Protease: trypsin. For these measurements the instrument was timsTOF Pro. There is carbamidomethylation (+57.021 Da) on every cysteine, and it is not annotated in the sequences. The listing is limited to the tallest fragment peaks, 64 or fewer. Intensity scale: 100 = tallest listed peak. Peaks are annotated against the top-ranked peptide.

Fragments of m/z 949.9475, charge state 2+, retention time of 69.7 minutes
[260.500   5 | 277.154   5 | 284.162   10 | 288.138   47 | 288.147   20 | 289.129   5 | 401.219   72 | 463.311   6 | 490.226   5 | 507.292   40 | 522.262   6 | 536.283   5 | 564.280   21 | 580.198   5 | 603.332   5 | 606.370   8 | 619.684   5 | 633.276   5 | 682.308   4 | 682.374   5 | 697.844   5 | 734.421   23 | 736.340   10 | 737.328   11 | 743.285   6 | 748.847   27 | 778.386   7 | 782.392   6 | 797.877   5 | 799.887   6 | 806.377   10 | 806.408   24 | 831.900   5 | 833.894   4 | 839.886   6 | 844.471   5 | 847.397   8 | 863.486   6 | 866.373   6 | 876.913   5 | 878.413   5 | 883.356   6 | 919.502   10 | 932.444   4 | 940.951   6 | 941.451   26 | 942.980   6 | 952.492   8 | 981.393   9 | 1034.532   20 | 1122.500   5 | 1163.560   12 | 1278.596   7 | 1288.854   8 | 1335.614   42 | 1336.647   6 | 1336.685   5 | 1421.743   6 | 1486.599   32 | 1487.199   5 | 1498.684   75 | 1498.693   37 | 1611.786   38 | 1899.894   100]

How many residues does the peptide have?
17 residues long.

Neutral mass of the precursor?
M = (m/z − 1.00728) × 2 = 1897.880 Da.

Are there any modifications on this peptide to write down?
Nope.

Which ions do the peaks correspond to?
y5 507.292, y6 606.370, y7 734.421, y9 919.502, y10 1034.532, y11 1163.560, y12 1278.596, y13 1335.614, y14 1498.684, y15 1611.786, y15²⁺ 806.377, b2 288.138, b3 401.219, b4 564.280, b6 736.340, y15-NH3²⁺ 797.877, precursor-H2O²⁺ 940.951, precursor-NH3²⁺ 941.451, internal-LY 277.154

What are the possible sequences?
TWLYGDEDGQQVGGFVK [almost certain]